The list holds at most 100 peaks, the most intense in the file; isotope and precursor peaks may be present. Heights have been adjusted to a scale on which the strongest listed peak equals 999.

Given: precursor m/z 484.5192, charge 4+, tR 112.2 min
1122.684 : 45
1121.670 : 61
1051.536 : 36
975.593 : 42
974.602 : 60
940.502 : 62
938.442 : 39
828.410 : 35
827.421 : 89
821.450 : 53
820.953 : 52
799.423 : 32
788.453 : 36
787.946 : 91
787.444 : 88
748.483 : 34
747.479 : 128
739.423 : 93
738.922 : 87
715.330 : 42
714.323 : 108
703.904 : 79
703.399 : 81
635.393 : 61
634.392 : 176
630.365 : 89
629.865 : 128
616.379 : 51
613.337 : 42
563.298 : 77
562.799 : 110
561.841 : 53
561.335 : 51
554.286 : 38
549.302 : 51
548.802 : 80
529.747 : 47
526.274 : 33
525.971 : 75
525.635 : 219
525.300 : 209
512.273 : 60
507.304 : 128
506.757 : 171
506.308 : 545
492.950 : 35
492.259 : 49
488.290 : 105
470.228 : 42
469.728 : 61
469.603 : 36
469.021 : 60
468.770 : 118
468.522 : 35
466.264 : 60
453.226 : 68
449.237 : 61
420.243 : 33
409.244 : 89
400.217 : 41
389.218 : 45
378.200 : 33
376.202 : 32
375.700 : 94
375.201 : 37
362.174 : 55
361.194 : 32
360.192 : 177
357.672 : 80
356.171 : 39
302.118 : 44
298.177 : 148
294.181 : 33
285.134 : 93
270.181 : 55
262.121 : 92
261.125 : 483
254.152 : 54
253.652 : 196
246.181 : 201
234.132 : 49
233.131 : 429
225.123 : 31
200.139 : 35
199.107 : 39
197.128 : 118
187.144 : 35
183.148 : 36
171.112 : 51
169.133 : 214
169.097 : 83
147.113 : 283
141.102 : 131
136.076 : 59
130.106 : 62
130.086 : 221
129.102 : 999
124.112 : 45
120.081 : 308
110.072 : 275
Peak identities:
* 110.07 = H immonium
* 120.08 = F immonium
* 129.10 = y1-18
* 130.09 = y1-17
* 130.11 = y1-18 M+1
* 136.08 = Y immonium
* 147.11 = y1
* 197.13 = b2-64
* 233.13 = a2
* 234.13 = a2 M+1
* 246.18 = y2
* 253.65 = y4(2+)
* 254.15 = y4(2+) M+1
* 261.13 = b2
* 298.18 = b3-64
* 356.17 = int AFH
* 360.19 = int PYV
* 361.19 = int PYV M+1
* 362.17 = b3
* 375.20 = int FNI
* 389.22 = int KPY
* 409.24 = y3
* 420.24 = y10(3+)
* 453.23 = int PAFH
* 466.26 = b5-64
* 468.52 = parent-64(4+)
* 488.29 = y4-18
* 492.95 = y12(3+)
* 525.30 = y13(3+)
* 525.64 = y13(3+) M+1
* 525.97 = y13(3+) M+2
* 529.75 = b9-17(2+)
* 561.34 = y9(2+)
* 561.84 = y9(2+) M+1
* 613.34 = b6-64
* 629.87 = y10(2+)
* 630.37 = y10(2+) M+1
* 634.39 = y5
* 635.39 = y5 M+1
* 703.40 = y11(2+)
* 703.90 = y11(2+) M+1
* 738.92 = y12(2+)
* 739.42 = y12(2+) M+1
* 747.48 = y6
* 748.48 = y6 M+1
* 787.44 = y13(2+)
* 787.95 = y13(2+) M+1
* 788.45 = y13(2+) M+2
* 974.60 = y8
* 1121.67 = y9
ID: M(ox)LTPAFHFNILKPYVK, probability 99%
Elemental formula: C94H143N21O21S | Calculated monoisotopic mass: 1934.0488 Da | Intensity explained: 64% | Backbone bonds with an ion: 13 of 15 | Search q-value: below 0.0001 | Order not fixed by the main ion series: M1-L2, N9-I10

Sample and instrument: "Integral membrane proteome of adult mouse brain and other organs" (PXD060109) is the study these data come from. The sample analysed here came from Mus musculus. Sample conditions: genotype: wild type; material: intestine; extract: integral membrane fraction (carbonate-extracted); time: adult. For digestion, trypsin was used.